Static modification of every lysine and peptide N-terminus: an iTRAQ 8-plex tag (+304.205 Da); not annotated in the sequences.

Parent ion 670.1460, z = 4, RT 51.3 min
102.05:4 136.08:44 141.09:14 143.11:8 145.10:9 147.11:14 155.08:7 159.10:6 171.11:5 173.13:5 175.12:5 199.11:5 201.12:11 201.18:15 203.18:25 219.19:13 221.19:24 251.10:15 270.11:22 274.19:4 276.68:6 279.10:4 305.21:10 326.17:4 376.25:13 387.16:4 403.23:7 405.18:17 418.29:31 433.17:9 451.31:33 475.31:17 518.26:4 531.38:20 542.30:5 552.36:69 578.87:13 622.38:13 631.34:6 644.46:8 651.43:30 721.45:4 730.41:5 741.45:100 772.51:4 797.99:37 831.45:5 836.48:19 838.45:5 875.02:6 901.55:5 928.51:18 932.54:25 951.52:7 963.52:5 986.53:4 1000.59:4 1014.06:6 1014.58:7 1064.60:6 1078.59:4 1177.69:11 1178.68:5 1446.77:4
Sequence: LLLQEVRLPDLPGN[+0.9840]YVTK [high]
Elemental formula: C109[13C]14H205N29[15N]2O34
Monoisotopic mass: 2676.5676 Da
Error: -4.7 ppm
Explained intensity: 58%
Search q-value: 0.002
Precursor neutral mass: 2676.555 Da
Assignments:
mz,ion
451.31,y1
552.36,y2
276.68,y2++
651.43,y3
986.53,y6
542.30,y7++
418.29,b1
531.38,b2
644.46,b3
772.51,b4
901.55,b5
578.87,b7++
741.45,b10++
797.99,b11++
875.02,b13++
932.54,b14++
1014.06,b15++
155.08,internal PG
173.13,internal VT-CO
201.12,internal VT
270.11,internal PGN[+0.9840]
326.17,internal LPD
102.05,E immonium
136.08,Y immonium
305.21,cleaved tag

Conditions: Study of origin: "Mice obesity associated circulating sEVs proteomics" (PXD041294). Conditions of this sample: organism: Mus musculus; strain: C57BL/6; material: circulating small extracellular vesicles from blood; extract: ultracentrifugation-purified small extracellular vesicles, tryptic peptides; diet: control diet and high fat diet samples mixed (iTRAQ). Cleaved with trypsin. Data were collected on Q Exactive.